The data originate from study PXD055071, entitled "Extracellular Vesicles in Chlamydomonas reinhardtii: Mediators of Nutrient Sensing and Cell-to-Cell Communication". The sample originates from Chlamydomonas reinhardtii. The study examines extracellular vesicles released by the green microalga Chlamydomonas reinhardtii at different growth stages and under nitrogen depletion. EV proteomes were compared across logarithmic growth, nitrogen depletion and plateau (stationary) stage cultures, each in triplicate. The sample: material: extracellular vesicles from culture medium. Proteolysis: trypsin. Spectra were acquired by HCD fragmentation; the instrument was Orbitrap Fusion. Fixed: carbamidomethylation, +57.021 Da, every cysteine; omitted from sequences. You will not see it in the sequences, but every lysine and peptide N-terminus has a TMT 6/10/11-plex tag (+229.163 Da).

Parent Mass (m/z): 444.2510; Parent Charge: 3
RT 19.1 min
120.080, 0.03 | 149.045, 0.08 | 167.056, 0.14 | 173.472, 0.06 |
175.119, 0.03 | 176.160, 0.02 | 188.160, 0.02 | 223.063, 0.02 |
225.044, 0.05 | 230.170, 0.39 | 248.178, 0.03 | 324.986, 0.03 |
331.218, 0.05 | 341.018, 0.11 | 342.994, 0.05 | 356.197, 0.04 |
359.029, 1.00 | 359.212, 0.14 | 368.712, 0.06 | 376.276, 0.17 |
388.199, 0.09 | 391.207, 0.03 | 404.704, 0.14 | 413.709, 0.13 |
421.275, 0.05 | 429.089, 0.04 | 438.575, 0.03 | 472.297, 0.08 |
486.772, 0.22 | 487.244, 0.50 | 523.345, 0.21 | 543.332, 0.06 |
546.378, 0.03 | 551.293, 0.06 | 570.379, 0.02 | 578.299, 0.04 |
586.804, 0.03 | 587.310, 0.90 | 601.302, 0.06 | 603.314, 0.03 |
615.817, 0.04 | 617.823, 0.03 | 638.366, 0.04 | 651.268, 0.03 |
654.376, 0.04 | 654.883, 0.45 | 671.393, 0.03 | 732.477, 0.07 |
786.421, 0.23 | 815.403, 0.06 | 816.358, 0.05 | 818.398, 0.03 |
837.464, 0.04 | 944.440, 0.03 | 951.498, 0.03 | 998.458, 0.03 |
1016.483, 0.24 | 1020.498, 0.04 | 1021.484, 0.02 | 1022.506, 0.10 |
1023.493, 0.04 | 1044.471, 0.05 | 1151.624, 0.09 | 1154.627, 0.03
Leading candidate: EIAQDFK, carrying a sodium ion in place of a proton (+21.982 Da) at an undetermined site
Assignment confidence: strong
Marked peaks:
230.170	whole tag
486.772	y6++
523.345	y2
376.276	y1
359.212	b1
472.297	b2
543.332	b3
331.218	a1
671.393	b4
120.080	imm F
438.575	precursor-NH3+++